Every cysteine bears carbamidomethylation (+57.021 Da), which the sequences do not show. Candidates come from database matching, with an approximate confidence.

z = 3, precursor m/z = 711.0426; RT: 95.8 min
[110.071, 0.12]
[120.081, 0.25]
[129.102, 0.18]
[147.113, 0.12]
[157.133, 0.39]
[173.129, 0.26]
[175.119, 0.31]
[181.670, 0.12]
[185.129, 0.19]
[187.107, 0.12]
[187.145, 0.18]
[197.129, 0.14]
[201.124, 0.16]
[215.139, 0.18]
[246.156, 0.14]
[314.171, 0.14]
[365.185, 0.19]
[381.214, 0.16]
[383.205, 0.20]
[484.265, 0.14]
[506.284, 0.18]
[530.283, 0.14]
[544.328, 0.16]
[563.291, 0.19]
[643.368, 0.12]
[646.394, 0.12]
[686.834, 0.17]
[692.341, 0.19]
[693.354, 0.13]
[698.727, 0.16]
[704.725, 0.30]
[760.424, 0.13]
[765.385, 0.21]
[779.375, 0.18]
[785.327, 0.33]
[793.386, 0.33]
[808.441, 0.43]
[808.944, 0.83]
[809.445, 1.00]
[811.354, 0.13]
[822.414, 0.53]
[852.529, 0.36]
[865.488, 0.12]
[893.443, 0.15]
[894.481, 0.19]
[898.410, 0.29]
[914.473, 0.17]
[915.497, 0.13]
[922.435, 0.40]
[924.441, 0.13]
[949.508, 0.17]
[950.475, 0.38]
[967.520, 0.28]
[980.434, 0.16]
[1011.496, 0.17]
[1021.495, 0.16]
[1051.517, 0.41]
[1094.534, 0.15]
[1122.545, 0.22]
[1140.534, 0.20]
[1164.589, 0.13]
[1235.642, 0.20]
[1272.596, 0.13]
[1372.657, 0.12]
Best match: LTGPGGATQLAITGAGSIDQFR
Match probability: 0.90
Mods: none
Formula: C92H151N27O31
Theoretical neutral mass: 2130.1069 Da
Error: -0.5 ppm
Intensity explained: 26%
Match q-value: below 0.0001
Neutral mass: 2130.106 Da
Peak labels: 822.414 y7, 1051.517 y10, 950.475 y9, 175.119 y1, 967.520 b11, 120.081 imm F, 765.385 y6, 1235.642 y12, 383.205 y6(2+), 215.139 b2, 187.145 a2, 949.508 b11-H2O, 893.443 y8, 197.129 b2-H2O, 1164.589 y11
Probable co-eluting peptide: AGHFENEIITVETESGPFR, charge 3, m/z 711.68; its peaks: 563.291 y5, 692.341 y6, 785.327 b7, 793.386 y7, 898.410 b8, 1011.496 b9, 1021.495 y9, 1122.545 y10

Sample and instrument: The specimen is from Mycobacterium tuberculosis H37Rv. Proteolytic enzyme: trypsin. Instrument | Orbitrap Eclipse.